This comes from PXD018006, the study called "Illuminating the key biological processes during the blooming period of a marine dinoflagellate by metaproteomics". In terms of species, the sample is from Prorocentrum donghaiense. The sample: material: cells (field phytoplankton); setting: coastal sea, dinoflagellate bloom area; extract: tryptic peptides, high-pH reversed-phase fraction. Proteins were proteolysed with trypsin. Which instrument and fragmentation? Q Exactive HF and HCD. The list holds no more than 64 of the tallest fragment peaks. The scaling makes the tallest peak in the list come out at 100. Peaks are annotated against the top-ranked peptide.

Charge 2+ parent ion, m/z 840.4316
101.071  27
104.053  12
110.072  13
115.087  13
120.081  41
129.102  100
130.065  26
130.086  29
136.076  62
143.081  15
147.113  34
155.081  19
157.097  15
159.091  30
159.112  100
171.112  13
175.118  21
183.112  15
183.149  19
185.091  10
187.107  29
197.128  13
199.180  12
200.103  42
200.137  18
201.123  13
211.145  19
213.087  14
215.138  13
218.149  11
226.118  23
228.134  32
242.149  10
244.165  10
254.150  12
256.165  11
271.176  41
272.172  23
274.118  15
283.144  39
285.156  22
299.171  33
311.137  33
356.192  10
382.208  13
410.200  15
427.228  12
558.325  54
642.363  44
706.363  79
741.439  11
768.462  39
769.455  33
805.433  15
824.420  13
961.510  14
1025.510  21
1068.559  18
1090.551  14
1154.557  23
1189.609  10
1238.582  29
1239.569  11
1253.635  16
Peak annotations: 147.113: y1 +K, 218.149: y2 +A, 706.363: y6, 805.433: y7 +V, 1025.510: y9 +GY, 1154.557: y10 +E, 1253.635: y11 +V, 143.081: b2 +AA, 200.103: b3 +G, 299.171: b4 +V, 427.228: b5 +Q, 129.102: y1-H2O, 130.086: y1-NH3, 200.137: y2-H2O, 201.123: y2-NH3, 642.363: y6-CH4SO, 961.510: y9-CH4SO, 1090.551: y10-CH4SO, 410.200: b5-NH3, 115.087: a2, 271.176: a4, 228.134: internal AGV, 285.156: internal GVQ, 356.192: internal AGVQ, 101.071: Q immonium, 104.053: M immonium, 136.076: Y immonium
Best candidate: AAGVQVEGYVPM(+15.99)LMAK (about even); or AAGVQVEGYVPMLM(+15.99)AK (about even)
Too few site-determining ions to place the modification firmly.